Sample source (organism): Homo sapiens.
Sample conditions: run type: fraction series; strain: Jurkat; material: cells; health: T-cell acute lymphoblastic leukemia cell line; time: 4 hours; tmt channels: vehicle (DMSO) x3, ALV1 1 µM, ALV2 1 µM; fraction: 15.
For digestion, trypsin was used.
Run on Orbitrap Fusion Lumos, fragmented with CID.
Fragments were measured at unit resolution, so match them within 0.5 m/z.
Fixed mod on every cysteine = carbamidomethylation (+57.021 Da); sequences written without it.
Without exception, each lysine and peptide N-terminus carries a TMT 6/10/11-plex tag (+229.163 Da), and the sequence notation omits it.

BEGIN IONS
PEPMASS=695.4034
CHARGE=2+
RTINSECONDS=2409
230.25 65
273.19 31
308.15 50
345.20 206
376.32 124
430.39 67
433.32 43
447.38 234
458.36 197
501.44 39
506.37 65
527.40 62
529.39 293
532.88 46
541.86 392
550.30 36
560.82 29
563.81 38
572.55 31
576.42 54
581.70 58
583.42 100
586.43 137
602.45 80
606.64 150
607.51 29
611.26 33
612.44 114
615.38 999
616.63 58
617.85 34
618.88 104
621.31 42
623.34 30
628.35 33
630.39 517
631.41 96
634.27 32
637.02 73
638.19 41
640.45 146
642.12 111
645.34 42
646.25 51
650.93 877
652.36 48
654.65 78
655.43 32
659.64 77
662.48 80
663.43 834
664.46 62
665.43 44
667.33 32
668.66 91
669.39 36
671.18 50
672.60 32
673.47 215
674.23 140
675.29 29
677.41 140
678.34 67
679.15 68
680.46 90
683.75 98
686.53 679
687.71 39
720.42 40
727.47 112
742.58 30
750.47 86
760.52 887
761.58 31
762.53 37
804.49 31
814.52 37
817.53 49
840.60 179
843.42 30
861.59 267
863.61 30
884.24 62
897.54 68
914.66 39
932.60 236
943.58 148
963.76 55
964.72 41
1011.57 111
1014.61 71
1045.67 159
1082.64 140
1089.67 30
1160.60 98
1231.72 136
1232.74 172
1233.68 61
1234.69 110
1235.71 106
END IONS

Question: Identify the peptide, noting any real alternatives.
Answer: DLATPSEAK
Confidence: 0.99

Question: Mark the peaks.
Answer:
345.20  b1+
376.32  y1+
447.38  y2+
458.36  b2+
501.44  a3+
529.39  b3+
576.42  y3+
602.45  a4+
612.44  b4-H2O+
630.39  b4+
631.41  b4+ isotope
645.34  y4-H2O+
663.43  y4+
664.46  y4+ isotope
686.53  p-H2O++
727.47  b5+
742.58  y5-H2O+
760.52  y5+
761.58  y5+ isotope
814.52  b6+
861.59  y6+
914.66  y7-H2O+
932.60  y7+
943.58  b7+
1014.61  b8+
1045.67  y8+